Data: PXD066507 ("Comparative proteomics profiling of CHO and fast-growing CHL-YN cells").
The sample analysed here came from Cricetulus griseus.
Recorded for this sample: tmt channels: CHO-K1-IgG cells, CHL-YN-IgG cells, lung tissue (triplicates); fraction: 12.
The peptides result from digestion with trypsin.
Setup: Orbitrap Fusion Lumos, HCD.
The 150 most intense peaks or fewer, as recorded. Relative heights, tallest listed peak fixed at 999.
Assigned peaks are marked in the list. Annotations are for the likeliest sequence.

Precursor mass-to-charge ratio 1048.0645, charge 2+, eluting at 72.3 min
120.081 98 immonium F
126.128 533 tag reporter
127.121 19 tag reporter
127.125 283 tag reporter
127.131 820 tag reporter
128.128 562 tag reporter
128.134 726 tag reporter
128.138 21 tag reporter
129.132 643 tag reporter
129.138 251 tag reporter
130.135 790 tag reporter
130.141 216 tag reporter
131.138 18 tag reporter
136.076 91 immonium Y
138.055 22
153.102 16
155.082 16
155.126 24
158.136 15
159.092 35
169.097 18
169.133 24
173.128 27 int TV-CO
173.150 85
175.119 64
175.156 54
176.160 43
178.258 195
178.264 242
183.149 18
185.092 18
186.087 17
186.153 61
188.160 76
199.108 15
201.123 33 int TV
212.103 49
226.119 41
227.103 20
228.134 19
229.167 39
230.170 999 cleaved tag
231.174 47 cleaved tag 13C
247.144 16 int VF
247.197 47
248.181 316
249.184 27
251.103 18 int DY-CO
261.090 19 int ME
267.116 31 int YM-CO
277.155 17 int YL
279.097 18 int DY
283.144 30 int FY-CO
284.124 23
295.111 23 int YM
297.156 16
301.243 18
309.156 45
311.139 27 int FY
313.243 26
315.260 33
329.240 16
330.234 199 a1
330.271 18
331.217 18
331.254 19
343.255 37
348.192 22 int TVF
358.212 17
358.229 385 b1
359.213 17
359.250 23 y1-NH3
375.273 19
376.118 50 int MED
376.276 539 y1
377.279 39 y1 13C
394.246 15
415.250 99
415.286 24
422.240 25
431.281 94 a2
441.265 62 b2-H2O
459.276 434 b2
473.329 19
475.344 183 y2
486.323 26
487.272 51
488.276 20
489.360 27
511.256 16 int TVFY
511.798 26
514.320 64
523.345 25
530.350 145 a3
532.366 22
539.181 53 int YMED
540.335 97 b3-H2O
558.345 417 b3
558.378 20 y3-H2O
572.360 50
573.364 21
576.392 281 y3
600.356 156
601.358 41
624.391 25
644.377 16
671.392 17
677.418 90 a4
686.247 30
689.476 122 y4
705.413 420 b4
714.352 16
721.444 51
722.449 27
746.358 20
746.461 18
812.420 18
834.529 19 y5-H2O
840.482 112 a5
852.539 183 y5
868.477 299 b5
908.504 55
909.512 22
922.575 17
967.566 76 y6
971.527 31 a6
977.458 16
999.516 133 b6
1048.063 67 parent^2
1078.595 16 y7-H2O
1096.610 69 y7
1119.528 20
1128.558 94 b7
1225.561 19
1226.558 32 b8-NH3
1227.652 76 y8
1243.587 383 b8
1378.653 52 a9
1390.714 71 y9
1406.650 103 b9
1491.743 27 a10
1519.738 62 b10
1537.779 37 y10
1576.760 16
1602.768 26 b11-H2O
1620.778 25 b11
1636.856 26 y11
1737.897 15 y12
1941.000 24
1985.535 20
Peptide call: [TMT6plex]-QTVFYMEDYLTVK[TMT6plex] [0.99]
PTMs: a TMT 6/10/11-plex tag on the N-terminus and a TMT 6/10/11-plex tag on K13 | Precursor mass error: +1.5 ppm | Intensity explained: 80% | Bond coverage: 12 of 12 | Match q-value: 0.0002 | From protein: type I protein arginine methyltransferase (Prmt1, A0A8C2MIT8) | Location: 314-326 | Organism: Cricetulus griseus